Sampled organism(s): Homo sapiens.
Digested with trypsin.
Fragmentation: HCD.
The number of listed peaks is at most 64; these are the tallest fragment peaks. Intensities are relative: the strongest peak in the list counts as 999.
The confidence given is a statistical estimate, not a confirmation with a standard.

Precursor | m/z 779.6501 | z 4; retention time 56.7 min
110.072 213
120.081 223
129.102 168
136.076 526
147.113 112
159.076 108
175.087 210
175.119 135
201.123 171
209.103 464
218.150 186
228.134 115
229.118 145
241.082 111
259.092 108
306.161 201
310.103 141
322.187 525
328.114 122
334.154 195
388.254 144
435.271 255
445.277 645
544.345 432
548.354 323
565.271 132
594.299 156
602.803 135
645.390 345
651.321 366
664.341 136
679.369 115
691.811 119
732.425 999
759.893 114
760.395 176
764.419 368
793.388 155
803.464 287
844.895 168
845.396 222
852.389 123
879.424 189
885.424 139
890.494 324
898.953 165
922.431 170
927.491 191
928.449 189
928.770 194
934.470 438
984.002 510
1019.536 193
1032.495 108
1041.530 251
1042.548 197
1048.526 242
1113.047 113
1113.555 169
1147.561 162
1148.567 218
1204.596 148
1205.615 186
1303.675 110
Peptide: AHLLLTDYNYVVQHEAVEESASTVGGLAK at M+1
Assignment confidence: 0.90
Modified residues: none | Formula: C138H216N36O46 | Intensity explained: 65% | From protein: Transmembrane protein 39A (TMEM39A, Q9NV64) | Position in protein: 208-236 | Protein's organism: Homo sapiens | Observed mass: 3114.571 Da (M+1 peak)
Peaks accounted for: y1 147.113, y2 218.150, y4 388.254, y5 445.277, y6 544.345, y7 645.390, y8 732.425, y9 803.464, y10 890.494, y11 1019.536, b2 209.103, b3 322.187, b4 435.271, b5 548.354, b8 927.491, b9 1041.530, b10 1204.596, b10(2+) 602.803, b11 1303.675, b15(2+) 898.953, b16(2+) 934.470, b17(2+) 984.002, b18(2+) 1048.526, b19(2+) 1113.047, y1-18 129.102, y2-17 201.123, b20-18(2+) 1147.561, SA internal 159.076, VQ internal 228.134, VE internal 229.118, EE-18 internal 241.082, EE internal 259.092, imm H 110.072, imm Y 136.076, b19(2+) 13C 1113.555